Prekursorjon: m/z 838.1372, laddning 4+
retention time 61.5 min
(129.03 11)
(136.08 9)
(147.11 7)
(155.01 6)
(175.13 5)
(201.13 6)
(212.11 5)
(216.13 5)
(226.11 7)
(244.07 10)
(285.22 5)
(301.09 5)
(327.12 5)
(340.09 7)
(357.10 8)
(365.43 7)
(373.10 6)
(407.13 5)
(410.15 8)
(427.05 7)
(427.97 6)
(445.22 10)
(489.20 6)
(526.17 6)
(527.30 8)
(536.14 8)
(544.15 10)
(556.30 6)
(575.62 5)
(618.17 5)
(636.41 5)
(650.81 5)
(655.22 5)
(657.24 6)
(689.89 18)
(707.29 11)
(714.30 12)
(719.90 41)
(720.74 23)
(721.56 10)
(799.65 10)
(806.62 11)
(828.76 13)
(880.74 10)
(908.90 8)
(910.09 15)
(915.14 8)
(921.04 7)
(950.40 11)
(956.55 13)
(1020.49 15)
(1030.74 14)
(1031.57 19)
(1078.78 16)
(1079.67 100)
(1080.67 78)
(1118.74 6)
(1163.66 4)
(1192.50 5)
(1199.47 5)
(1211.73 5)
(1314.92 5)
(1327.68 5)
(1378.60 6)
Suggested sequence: SGNADVYENEIPGGQYTNLHFQAHSMGLGN[+0.9840]K (confidence 90%)
Calculated monoisotopic mass: 3348.5106 Da; Precursor error: +2.7 ppm; Share of listed intensity explained: 39%; Cleavages seen: 9 of 30; Observed mass: 3348.520 Da
Peak labels:
ion	m/z
y1-H2O	129.03
imm. Y	136.08
y1	147.11
y2-H2O	244.07
y3-H2O	301.09
b5	445.22
y5	489.20
b6-H2O	526.17
b6-NH3	527.30
b6	544.15
y7 or b7	707.29
y20+++	719.90
y15++	828.76
y16++	910.09
b9	950.40
y20++	1079.67
b11	1192.50
y12	1327.68

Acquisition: The specimen is from Xenopus laevis. The sample: material: egg extract; extract: biotinylated H3.3 N-terminal tail peptide pull-down, streptavidin beads. Proteolysis was carried out with trypsin. How were the spectra acquired? On Orbitrap Fusion, using HCD. Fragments were measured at unit resolution, so match them within 0.5 m/z.